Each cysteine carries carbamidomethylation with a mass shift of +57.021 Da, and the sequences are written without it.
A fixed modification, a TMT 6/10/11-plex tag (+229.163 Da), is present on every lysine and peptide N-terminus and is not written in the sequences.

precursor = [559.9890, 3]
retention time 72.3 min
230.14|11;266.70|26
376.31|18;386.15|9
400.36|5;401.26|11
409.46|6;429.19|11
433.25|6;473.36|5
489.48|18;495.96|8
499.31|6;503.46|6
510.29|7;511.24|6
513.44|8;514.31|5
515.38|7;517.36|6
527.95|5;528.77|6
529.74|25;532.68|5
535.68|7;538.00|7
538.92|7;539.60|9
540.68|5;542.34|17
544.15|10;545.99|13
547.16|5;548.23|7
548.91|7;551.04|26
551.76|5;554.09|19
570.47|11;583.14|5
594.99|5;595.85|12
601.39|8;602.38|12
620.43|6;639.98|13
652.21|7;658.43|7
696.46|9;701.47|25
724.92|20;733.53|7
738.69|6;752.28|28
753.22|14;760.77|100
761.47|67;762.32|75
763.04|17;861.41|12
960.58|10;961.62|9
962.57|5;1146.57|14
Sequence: GLLGMCVGEKR
Match confidence: confident
Mods: only the fixed ones
Formula: C66[13C]8H130N18[15N]2O19S2
Calculated mass: 1676.9472 Da
Bonds covered: 9 of 10
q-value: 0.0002
Organism: Homo sapiens
Order taken from the database: G8-E9
Fragment assignments: 266.70 (y2^2), 400.36 (b2), 409.46 (y5^2), 489.48 (y6^2), 513.44 (b3), 515.38 (y2-NH3), 542.34 (a4), 545.99 (y7-H2O^2), 554.09 (precursor-H2O^3), 570.47 (b4), 639.98 (y9^2), 696.46 (y10^2), 701.47 (b5), 752.28 (b10^2), 861.41 (b6), 960.58 (b7), 1146.57 (b9)

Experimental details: The sample was prepared from Homo sapiens. Sample details: fraction: 5. The digesting enzyme was trypsin. The instrument in this experiment was Orbitrap Fusion Lumos; ions were fragmented by CID. Fragment m/z values are accurate only to about 0.5.